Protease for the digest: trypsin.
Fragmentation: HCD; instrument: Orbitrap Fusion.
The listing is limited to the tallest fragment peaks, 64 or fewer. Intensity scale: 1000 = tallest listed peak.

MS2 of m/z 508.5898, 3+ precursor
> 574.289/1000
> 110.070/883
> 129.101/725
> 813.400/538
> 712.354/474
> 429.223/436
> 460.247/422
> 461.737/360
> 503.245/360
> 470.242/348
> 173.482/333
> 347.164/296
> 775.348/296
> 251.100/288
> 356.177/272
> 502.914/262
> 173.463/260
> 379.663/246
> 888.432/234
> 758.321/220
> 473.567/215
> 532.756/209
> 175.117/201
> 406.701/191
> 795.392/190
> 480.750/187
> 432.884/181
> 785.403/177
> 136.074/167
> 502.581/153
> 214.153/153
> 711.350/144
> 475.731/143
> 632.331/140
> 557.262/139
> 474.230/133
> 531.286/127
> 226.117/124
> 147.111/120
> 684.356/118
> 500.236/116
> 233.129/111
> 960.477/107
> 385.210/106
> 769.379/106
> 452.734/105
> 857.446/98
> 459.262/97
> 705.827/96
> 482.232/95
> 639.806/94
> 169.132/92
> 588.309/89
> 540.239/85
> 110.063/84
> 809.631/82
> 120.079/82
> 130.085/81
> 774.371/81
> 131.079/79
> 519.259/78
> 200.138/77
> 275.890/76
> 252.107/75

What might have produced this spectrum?
IDRPTETHNIGRD, probability 99%

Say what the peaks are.
imm(H) = 110.07, internal HN = 252.11, y3 = 347.16, y6^2+ = 356.18, b3 = 385.21, y7^2+ = 406.70, y4 = 460.25, b8^2+ = 475.73, precursor-H2O^3+ = 502.58, precursor-NH3^3+ = 502.91, precursor-NH3^3+ 13C = 503.25, b9^2+ = 532.76, y5-NH3 = 557.26, y5 = 574.29, y11-NH3^2+ = 639.81, a6 = 684.36, y12^2+ = 705.83, y6 = 711.35, b6 = 712.35, a7 = 785.40, b7-H2O = 795.39, b7 = 813.40

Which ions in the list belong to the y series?
y3, y4, y5, y6, y7 and y12.